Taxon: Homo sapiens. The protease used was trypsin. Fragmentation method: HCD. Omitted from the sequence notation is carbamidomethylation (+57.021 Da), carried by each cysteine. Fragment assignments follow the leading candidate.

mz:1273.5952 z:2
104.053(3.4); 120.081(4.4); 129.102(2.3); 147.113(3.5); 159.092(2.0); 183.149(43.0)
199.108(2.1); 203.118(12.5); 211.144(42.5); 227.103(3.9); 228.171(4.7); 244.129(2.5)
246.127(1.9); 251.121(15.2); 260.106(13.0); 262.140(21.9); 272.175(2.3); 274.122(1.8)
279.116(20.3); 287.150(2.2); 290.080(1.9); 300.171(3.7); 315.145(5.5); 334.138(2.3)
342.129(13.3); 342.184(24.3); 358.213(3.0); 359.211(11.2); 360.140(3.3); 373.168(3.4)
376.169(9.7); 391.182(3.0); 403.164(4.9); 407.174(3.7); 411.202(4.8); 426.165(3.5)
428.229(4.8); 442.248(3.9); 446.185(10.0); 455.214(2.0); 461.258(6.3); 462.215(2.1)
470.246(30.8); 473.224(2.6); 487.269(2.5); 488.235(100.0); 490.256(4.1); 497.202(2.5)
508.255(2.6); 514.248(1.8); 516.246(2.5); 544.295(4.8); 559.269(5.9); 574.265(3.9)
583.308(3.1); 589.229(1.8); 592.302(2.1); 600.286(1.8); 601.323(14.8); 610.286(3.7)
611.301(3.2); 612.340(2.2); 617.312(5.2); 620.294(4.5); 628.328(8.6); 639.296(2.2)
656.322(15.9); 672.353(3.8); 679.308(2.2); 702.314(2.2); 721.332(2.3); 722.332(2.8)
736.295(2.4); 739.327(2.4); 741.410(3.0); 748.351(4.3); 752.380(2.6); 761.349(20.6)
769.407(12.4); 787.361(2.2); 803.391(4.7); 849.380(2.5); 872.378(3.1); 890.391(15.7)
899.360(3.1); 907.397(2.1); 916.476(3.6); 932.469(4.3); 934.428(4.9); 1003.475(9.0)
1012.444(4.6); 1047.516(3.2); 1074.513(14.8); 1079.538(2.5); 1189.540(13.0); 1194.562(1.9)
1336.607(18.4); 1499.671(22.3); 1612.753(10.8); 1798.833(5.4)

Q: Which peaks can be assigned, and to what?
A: 147.113 y1, 262.140 y2, 391.182 y3, 488.235 y4, 601.323 y5, 761.349 y6, 890.391 y7, 1003.475 y8, 1074.513 y9, 1189.540 y10, 1336.607 y11, 1499.671 y12, 1612.753 y13, 1798.833 y14, 279.116 b2, 376.169 b3, 620.294 b5, 748.351 b6, 934.428 b7, 1047.516 b8, 129.102 y1-H2O, 244.129 y2-H2O, 373.168 y3-H2O, 583.308 y5-H2O, 872.378 y7-H2O, 251.121 a2, 592.302 a5, 183.149 internal-PI-CO, 199.108 internal-PE-CO, 211.144 internal-PI, 227.103 internal-PE, 246.127 internal-CL-CO, 260.106 internal-MQ, 272.175 internal-WL-CO, 274.122 internal-CL, 287.150 internal-QW-CO, 290.080 internal-EC, 300.171 internal-WL, 315.145 internal-QW, 334.138 internal-FDA, 342.129 internal-PED, 342.184 internal-MPI, 403.164 internal-LEC, 426.165 internal-YFD, 428.229 internal-QWL, 446.185 internal-MQW, 455.214 internal-LPED, 470.246 internal-PIMQ, 473.224 internal-MPIM, 497.202 internal-YFDA, 516.246 internal-LECL, 559.269 internal-IMQW, 656.322 internal-PIMQW, 769.407 internal-PIMQWL, 104.053 Imm-M, 120.081 Imm-F, 159.092 Imm-W

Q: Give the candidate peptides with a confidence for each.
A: FMPIMQWLYFDALECLPEDK 0.99

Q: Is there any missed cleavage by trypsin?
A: No.

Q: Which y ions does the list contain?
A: y1, y2, y3, y4, y5, y6, y7, y8, y9, y10, y11, y12, y13 and y14.

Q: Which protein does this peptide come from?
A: Ubiquitin-like modifier-activating enzyme 1 (UBA1, P22314), residues 417 to 436.

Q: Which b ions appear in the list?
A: b2, b3, b5, b6, b7 and b8.